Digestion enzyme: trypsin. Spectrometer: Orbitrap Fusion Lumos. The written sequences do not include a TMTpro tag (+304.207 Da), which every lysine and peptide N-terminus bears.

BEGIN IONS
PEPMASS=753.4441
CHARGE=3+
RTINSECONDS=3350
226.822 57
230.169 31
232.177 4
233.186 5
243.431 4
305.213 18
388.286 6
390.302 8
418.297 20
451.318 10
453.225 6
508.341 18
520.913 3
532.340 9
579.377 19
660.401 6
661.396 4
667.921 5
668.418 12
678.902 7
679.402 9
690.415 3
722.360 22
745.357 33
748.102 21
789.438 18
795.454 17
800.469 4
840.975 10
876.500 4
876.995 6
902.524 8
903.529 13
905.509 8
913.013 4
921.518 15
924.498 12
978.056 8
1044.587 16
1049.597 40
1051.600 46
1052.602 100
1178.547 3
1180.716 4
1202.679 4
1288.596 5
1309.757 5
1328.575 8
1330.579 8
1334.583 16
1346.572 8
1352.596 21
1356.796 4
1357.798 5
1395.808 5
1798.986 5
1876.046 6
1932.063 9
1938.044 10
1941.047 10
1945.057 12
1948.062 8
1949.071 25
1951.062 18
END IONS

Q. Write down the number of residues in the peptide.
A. Residues: 12.

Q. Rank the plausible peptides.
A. LNQEIKESEAGK 0.99

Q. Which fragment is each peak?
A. 305.213 whole tag, 390.302 a1, 418.297 b1, 451.318 y1, 508.341 y2, 532.340 b2, 579.377 y3, 660.401 b3, 667.921 b6(2+), 678.902 y7(2+), 679.402 y7(2+) iso1, 690.415 y4-H2O, 789.438 b4, 795.454 y5, 902.524 b5, 924.498 y6, 1356.796 y7, 1357.798 y7 iso1

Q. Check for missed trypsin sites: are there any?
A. Uncut after K6; total 1.